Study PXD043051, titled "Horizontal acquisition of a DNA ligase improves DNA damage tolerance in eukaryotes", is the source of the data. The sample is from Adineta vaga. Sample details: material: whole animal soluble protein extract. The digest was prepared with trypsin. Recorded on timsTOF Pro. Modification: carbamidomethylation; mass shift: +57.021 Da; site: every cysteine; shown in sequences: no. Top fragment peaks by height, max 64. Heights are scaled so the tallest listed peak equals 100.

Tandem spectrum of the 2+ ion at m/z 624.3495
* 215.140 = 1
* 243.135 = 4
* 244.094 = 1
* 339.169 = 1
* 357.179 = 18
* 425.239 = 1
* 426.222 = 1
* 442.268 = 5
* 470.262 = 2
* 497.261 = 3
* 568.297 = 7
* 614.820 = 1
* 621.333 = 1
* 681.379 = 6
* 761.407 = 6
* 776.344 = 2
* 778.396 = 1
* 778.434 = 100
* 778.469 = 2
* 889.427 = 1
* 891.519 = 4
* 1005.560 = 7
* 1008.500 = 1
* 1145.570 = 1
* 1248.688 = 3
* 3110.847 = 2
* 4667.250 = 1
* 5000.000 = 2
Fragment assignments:
215.140,a2
243.135,b2
244.094,EN internal
339.169,b3-H2O
357.179,b3
426.222,y3
442.268,a4
470.262,b4
497.261,y4
568.297,y5
681.379,y6
761.407,y7-NH3
778.434,y7
891.519,y8
1005.560,y9
Leading candidate: LENIPLAAHNR
Posterior probability: 65%
Other possibilities: LENIPIAAHNR (35%)